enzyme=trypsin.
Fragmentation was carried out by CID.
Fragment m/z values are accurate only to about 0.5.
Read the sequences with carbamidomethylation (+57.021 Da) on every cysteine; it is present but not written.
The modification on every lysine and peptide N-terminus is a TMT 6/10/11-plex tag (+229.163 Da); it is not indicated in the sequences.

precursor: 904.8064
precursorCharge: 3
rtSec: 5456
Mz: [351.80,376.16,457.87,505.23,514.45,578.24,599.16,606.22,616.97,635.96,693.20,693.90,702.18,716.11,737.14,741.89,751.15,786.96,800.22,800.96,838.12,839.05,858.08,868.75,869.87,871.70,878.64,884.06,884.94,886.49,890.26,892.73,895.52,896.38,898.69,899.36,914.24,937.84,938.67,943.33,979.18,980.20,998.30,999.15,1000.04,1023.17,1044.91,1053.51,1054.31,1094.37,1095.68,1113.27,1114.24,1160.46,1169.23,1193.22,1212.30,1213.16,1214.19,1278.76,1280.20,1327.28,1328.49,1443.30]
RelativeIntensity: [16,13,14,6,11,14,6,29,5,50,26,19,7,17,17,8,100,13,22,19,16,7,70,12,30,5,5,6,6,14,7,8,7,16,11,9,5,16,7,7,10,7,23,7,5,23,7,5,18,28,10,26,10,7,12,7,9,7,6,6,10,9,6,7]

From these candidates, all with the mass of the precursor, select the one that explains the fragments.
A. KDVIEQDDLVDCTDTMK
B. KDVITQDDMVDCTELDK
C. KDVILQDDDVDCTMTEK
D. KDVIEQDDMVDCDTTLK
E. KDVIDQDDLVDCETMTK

Best fit: C
Per candidate, the matched b and y ions number 7 for A, 6 for B, 23 for C, 6 for D and 16 for E.

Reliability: near certain
Fragment annotation: 376.16: y1, 505.23: y2, 606.22: y3, 737.14: y4, 838.12: y5, 998.30: y6, 1113.27: y7, 1212.30: y8, 1327.28: y9, 702.18: b2, 351.80: b2(2+), 914.24: b4, 457.87: b4(2+), 514.45: b5(2+), 578.24: b6(2+), 635.96: b7(2+), 693.20: b8(2+), 751.15: b9(2+), 800.22: b10(2+), 858.08: b11(2+), 937.84: b12(2+), 1169.23: b16(2+), 896.38: b4-H2O, 741.89: b9-H2O(2+), 1044.91: b14-H2O(2+), 886.49: a4, 1054.31: b14(2+) or y16-H2O(2+), 898.69: prec-H2O(3+), 839.05: y5 M+1, 999.15: y6 M+1, 1114.24: y7 M+1, 1213.16: y8 M+1